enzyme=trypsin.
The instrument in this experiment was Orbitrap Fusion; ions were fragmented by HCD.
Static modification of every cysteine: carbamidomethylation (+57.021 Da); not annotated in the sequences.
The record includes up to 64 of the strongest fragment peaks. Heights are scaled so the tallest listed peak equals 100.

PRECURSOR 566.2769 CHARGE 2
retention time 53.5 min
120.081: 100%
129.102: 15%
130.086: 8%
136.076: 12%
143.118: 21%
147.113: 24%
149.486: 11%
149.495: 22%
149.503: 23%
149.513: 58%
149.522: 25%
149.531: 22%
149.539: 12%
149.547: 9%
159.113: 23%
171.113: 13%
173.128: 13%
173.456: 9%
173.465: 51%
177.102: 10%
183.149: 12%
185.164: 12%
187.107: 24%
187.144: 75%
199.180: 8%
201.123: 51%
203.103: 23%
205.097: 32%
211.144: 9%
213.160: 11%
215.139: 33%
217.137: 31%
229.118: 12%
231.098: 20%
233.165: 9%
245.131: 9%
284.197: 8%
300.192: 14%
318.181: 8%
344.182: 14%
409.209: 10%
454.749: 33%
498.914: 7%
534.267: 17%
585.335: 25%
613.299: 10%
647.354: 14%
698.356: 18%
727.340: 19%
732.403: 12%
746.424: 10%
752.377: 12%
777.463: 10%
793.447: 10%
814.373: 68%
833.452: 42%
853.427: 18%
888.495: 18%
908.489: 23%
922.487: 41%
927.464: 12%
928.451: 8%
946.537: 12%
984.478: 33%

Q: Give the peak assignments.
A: 147.113 = y1 +K; 409.209 = y3 +FD; 613.299 = y5 +GF; 727.340 = y6 +N; 814.373 = y7 +S; 927.464 = y8 +I; 984.478 = y9 +G; 205.097 = b2 +FG; 318.181 = b3 +I; 129.102 = y1-18; 130.086 = y1-17; 177.102 = a2; 120.081 = immonium F

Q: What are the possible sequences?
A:
- FGISNGFFDK: 0.99
Likely co-fragmented peptide: SVLSVLGACVK, 2+, precursor 566.82. Ions: 187.107 = b2; 300.192 = b3; 534.267 = y5; 647.354 = y6; 746.424 = y7; 833.452 = y8; 946.537 = y9